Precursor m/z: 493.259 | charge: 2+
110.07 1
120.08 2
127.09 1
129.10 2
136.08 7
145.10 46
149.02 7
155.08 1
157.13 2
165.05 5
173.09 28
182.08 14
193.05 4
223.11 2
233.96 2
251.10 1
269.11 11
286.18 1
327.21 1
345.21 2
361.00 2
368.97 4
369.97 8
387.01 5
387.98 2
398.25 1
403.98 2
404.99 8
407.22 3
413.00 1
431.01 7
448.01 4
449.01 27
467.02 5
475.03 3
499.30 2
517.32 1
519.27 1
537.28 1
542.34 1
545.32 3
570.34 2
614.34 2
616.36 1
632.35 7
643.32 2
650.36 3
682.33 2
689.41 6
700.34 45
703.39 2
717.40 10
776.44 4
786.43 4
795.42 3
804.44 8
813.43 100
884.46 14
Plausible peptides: {"TALGRAFSY": 0.99}
Mods: none | Chemical formula: C45H68N12O13 | Matched intensity: 72% | Bond coverage: 8 of 8 | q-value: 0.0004 | Protein: Bile salt export pump (ABCB11, O95342) | Residues: 1029-1037 | Taxon: Homo sapiens | Residues whose order the peaks leave open: none
Marked peaks:
immonium F	120.08
immonium Y	136.08
a2+	145.10
b2-H2O+	155.08
b2+	173.09
y1+	182.08
y2-H2O+	251.10
y2+	269.11
b3+	286.18
internal LGR	327.21
internal ALGR	398.25
y7++	407.22
b5+	499.30
a6+	542.34
b6+	570.34
y5+	643.32
y6-H2O+	682.33
a7+	689.41
y6+	700.34
b7+	717.40
a8+	776.44
b8-H2O+	786.43
y7-H2O+	795.42
b8+	804.44
y7+	813.43
y8+	884.46

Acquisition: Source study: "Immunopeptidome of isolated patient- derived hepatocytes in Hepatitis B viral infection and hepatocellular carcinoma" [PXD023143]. The sample was obtained from Homo sapiens. Experimental condition: extract: HLA-I bound peptides (immunoprecipitation). Protease digestion: not performed. Precursors were fragmented using HCD; instrument: Orbitrap Fusion Lumos.